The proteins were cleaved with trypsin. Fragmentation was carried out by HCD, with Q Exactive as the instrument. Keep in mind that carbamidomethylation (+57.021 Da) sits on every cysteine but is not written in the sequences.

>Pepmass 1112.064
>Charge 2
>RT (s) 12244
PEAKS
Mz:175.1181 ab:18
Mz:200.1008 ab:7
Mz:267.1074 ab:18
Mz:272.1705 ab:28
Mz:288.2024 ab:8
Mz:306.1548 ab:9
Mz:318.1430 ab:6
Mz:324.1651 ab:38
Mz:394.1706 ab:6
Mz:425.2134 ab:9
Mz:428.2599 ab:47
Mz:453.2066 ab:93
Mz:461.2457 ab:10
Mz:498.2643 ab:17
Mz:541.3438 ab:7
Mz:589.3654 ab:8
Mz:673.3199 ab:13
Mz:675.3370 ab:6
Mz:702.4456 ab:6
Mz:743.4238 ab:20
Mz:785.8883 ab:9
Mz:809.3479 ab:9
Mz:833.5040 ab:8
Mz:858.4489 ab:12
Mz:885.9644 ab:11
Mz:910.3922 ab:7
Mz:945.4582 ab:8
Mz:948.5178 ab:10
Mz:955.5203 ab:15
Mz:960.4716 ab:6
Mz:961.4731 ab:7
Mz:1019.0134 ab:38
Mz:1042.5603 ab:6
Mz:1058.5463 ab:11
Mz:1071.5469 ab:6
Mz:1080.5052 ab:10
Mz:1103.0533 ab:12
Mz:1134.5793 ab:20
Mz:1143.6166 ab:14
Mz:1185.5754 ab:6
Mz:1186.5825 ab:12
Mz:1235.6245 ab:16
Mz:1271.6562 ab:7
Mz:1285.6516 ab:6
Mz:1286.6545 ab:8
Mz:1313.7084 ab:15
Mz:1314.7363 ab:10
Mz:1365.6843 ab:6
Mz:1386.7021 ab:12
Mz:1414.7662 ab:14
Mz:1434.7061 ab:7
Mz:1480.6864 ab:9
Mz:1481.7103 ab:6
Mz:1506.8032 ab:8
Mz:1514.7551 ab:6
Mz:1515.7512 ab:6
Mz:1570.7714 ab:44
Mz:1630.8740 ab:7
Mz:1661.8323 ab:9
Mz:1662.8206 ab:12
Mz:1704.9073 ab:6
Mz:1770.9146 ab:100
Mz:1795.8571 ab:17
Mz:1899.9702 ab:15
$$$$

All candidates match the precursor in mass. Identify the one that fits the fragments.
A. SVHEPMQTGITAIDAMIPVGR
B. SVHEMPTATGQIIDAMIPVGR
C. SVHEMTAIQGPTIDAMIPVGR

A
Matched b and y ions stand at 21 for A, 14 for B and 14 for C.

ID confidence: confident
Fragment ions: 175.12 -> y1; 267.11 -> int. HE; 306.15 -> b3-H2O; 324.17 -> b3; 425.21 -> a4; 428.26 -> y4; 453.21 -> b4; 541.34 -> y5; 743.42 -> y7; 809.35 -> b7; 858.45 -> y8; 885.96 -> y17²⁺; 910.39 -> b8; 1019.01 -> y19²⁺; 1042.56 -> y10; 1080.51 -> b10; 1103.05 -> p-H2O²⁺; 1143.62 -> y11; 1313.71 -> y13; 1365.68 -> b13; 1414.77 -> y14; 1480.69 -> b14; 1770.91 -> y17; 1795.86 -> b17; 1899.97 -> y18